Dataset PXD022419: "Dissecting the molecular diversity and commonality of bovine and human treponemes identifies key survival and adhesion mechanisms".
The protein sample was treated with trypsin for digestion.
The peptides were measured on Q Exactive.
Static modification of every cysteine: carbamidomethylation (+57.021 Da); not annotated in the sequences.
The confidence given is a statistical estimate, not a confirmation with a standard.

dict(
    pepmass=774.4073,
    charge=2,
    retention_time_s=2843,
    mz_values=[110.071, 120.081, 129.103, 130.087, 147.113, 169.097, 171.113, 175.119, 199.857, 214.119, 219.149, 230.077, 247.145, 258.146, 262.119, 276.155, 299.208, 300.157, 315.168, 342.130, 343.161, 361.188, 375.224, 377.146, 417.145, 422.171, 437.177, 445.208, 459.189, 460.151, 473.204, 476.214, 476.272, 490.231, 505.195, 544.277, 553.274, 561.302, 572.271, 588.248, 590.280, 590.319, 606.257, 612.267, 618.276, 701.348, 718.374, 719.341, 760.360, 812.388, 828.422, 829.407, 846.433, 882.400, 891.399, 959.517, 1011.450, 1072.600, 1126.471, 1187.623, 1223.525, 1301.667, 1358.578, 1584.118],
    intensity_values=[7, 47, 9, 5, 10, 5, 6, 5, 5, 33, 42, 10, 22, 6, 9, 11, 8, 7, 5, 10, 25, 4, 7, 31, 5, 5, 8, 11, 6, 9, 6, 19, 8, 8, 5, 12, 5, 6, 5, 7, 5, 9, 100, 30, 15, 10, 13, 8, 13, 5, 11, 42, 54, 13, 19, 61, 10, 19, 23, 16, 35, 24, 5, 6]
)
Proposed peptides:
1. VFNDLIQQNTVEK: 0.99
PTMs: none | Formula: C68H110N18O23 | Intensity explained: 55% | Backbone bonds with an ion: 11 of 12 | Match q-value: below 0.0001 | Protein match: Uncharacterized protein (FUT82_03980, A0A0B7GXF1)
Annotated peaks: 959.517 y8, 846.433 y7, 120.081 imm(F), 219.149 a2, 829.407 y7-NH3, 377.146 int. FND, 343.161 int. NDL, 1301.667 y11, 247.145 b2, 1072.600 y9, 476.214 b4, 1187.623 y10, 718.374 y6, 276.155 y2, 828.422 y7-H2O, 230.077 int. ND, 147.113 y1, 701.348 y6-NH3, 129.103 y1-H2O, 262.119 int. FN, 590.319 y5, 476.272 y4, 490.231 int. FNDL, 375.224 y3, 258.146 y2-H2O, 459.189 b4-NH3, 315.168 int. NTV, 130.087 y1-NH3, 572.271 b5-NH3, 361.188 b3